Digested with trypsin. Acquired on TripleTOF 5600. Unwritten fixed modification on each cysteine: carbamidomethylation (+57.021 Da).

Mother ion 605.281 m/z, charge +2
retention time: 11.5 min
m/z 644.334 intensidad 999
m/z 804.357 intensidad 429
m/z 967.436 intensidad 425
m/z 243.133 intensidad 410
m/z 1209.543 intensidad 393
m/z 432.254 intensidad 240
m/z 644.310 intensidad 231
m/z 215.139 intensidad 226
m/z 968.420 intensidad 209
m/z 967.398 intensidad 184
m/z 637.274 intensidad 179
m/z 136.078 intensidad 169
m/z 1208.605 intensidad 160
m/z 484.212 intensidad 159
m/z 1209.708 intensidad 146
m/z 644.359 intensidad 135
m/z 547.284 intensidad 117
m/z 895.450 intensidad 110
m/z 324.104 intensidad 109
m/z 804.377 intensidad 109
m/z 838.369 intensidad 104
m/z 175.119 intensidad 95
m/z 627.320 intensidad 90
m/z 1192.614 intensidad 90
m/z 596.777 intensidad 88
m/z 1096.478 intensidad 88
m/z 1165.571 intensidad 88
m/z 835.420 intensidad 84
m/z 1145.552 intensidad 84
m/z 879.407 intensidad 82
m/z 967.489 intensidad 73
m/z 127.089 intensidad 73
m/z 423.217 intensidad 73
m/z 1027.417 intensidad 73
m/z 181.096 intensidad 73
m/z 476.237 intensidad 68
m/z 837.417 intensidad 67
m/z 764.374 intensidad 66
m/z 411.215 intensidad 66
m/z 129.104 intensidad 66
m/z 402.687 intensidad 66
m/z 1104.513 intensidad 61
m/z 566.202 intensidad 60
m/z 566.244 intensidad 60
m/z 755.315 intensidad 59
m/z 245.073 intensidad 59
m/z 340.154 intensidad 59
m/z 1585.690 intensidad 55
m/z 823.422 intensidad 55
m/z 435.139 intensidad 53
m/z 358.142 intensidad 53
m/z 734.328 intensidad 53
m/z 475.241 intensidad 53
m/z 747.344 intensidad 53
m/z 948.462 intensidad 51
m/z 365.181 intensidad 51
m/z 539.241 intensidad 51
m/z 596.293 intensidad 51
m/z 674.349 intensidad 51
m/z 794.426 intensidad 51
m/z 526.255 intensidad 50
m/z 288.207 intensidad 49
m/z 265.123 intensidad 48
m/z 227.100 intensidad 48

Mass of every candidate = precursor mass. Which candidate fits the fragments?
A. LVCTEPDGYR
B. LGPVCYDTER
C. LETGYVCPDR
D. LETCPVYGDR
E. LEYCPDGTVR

Result: E, LEYCPDGTVR.

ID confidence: firm
Peak identities:
- 644.33: y6
- 804.36: y7
- 967.44: y8
- 243.13: b2
- 432.25: y4
- 215.14: a2
- 136.08: Imm-Y
- 484.21: y8²⁺
- 547.28: y5
- 175.12: y1
- 627.32: y6-NH3
- 596.78: precursor-NH3²⁺
- 1096.48: y9
- 402.69: y7²⁺